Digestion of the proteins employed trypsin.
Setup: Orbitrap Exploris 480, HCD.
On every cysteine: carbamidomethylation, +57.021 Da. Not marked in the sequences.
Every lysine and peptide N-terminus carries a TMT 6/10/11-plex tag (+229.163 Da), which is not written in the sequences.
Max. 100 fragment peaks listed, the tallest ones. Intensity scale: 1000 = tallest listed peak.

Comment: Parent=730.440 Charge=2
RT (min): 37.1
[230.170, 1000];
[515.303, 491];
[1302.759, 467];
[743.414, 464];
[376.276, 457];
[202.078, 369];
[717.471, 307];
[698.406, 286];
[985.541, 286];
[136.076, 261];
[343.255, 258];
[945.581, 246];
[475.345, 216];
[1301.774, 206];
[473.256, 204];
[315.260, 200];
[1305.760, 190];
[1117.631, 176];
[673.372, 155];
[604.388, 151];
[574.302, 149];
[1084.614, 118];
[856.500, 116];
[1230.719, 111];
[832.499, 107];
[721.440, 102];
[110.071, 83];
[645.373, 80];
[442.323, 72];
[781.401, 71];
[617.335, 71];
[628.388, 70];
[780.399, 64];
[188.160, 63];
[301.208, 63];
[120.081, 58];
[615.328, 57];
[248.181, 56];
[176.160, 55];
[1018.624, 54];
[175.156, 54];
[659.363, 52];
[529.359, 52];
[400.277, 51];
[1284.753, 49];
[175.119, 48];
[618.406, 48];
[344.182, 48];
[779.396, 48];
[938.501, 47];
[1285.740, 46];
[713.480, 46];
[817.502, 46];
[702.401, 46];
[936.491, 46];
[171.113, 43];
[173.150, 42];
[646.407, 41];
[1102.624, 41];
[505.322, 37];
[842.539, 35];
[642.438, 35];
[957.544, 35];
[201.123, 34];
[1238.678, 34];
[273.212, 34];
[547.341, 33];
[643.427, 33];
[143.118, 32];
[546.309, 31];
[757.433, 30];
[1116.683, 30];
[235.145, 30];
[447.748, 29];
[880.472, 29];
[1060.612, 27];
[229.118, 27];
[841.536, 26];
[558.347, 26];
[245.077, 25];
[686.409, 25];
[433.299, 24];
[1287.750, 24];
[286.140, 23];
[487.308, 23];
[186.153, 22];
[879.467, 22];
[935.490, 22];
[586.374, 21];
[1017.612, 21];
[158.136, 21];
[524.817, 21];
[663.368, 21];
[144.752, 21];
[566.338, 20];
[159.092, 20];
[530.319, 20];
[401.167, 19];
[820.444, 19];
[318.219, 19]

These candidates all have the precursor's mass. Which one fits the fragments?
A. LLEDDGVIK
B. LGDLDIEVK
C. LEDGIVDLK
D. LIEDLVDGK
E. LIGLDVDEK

B

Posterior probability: 99%
Peak identities:
cleaved tag	230.170
b3	515.303
b5	743.414
y1	376.276
y4	717.471
b7	985.541
b1	343.255
y6	945.581
y2	475.345
a1	315.260
y8	1117.631
y3	604.388
b8	1084.614
b6	856.500
y5	832.499
p-18(2+)	721.440
b4	628.388
b2	400.277
a7	957.544
y7	1060.612
int GDL	286.140
a3	487.308
y3-18	586.374
int GDLD	401.167
Looks chimeric with: IVSLAQIEK [z=2] - b2 442.323, y2 505.322, b3 529.359, y3 618.406, b4 642.438, b5 713.480, y5 817.502, b6 841.536, y7 1017.612, y8 1116.683